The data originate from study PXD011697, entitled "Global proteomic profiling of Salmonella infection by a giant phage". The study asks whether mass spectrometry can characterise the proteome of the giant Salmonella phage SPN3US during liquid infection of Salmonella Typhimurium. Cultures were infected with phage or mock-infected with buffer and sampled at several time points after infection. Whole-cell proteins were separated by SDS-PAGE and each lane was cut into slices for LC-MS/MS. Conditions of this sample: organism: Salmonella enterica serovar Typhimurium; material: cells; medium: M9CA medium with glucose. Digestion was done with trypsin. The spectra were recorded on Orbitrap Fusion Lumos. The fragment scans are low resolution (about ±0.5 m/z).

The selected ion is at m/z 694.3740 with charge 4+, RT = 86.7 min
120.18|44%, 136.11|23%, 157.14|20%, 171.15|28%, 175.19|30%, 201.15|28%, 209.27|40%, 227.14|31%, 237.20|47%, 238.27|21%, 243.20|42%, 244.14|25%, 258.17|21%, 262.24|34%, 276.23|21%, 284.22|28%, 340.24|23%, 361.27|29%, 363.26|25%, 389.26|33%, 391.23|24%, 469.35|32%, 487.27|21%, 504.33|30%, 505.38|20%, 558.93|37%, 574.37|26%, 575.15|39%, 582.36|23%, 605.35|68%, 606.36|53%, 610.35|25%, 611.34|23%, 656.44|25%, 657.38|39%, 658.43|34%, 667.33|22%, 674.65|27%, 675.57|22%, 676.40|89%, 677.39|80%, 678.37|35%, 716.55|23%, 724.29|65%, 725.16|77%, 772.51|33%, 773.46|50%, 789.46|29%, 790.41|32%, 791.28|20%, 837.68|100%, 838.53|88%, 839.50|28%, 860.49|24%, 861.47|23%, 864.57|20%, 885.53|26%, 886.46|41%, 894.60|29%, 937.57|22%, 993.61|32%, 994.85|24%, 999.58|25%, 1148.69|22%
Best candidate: HVITEEKPHYIVPEIEAIATDTLR (99%)
Modified residues: none; Calculated mass: 2773.4650 Da; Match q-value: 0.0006; Order not shown by the fragments: H1-V2, I3-I11, V12-P13, E14-E16, T22-L23
What each peak is: 136.11 (immonium Y), 157.14 (y1-H2O), 175.19 (y1), 209.27 (a2), 237.20 (b2), 389.26 (y3), 487.27 (y4-NH3), 504.33 (y4), 605.35 (y5), 674.65 (b11²⁺), 676.40 (y6), 724.29 (b12²⁺ or b19³⁺), 772.51 (b13²⁺), 789.46 (y7), 860.49 (y8), 993.61 (b17²⁺)